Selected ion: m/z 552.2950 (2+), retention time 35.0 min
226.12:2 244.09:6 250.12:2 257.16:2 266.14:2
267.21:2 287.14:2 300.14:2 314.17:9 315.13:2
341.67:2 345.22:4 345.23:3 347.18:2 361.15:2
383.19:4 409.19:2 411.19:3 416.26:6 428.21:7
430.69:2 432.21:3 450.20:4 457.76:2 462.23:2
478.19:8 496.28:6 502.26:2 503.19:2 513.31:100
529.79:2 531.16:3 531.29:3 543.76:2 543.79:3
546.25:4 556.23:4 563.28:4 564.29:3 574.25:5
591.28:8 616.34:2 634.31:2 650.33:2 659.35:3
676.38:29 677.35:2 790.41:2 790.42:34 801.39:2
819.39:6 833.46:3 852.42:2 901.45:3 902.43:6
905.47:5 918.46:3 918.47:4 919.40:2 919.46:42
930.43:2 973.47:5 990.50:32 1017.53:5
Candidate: IAENYPAGLR
Probability correct: 99%
Modifications: none | Elemental formula: C49H78N14O15 | Calculated mass: 1102.5771 Da | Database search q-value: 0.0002 | Measured neutral mass: 1102.575 Da
Explained peaks: 226.12 -> PAG internal | 244.09 -> EN internal | 314.17 -> b3 | 345.22 -> y3 | 411.19 -> b4-NH3 | 416.26 -> y4 | 428.21 -> b4 | 478.19 -> AENY internal | 496.28 -> y5-NH3 | 513.31 -> y5 | 563.28 -> a5 | 574.25 -> b5-NH3 | 591.28 -> b5 | 659.35 -> y6-NH3 | 676.38 -> y6 | 790.42 -> y7 | 901.45 -> y8-H2O | 902.43 -> y8-NH3 | 919.46 -> y8 | 973.47 -> y9-NH3 | 990.50 -> y9

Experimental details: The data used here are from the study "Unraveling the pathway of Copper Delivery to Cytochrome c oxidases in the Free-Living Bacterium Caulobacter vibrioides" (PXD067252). Sampled organism(s): Caulobacter vibrioides NA1000. The sample: strain: NA1000; material: whole cells. The digest was prepared with trypsin. Tandem mass spectra were obtained on timsTOF Pro.